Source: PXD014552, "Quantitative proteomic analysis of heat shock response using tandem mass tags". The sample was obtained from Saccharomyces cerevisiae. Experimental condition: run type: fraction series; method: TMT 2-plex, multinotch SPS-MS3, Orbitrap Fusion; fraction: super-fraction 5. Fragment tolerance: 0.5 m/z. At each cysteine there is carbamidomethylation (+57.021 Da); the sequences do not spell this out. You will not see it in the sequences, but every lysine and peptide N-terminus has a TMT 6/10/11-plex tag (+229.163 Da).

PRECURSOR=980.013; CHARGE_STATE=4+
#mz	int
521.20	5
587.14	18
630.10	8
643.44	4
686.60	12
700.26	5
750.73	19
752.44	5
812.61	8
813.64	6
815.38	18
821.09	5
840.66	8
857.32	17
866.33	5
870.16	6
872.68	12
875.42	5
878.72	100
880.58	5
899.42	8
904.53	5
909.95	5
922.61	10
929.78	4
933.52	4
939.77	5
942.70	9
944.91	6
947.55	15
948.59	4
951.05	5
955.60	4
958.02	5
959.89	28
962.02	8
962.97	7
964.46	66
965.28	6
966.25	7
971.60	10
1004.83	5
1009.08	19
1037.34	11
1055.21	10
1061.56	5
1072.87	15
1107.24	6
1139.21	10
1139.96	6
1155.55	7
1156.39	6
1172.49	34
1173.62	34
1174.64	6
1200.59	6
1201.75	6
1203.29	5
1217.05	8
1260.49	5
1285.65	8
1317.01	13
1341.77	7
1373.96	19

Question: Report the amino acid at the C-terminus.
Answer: N, that is, asparagine.

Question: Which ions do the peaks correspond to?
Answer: 875.42: y5, 1172.49: y8, 587.14: y8^2+, 1285.65: y9, 1009.08: y15^2+, 1037.34: y16^2+, 630.10: b7^2+, 686.60: b8^2+, 750.73: b9^2+, 815.38: b10^2+, 922.61: b12^2+, 951.05: b13^2+, 1139.21: b16^2+, 1203.29: b17^2+, 1317.01: b19^2+, 878.72: y13^2+ or b11^2+

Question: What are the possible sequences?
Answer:
1. DILENSKLQEQSGNM[Oxidation]DQNLLPAEKFTHN	almost certain

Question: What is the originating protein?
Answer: Copper transport protein CTR1 (CTR1, P49573), residues 379 to 406.

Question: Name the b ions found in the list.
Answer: b7, b8, b9, b10, b12, b13, b16, b17 and b19.

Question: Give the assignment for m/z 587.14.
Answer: mz=587.14; ion=y8^2+; description=the last 8 residues (PAEKFTHN), charge 2+

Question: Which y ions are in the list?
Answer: y5, y8, y9, y15 and y16.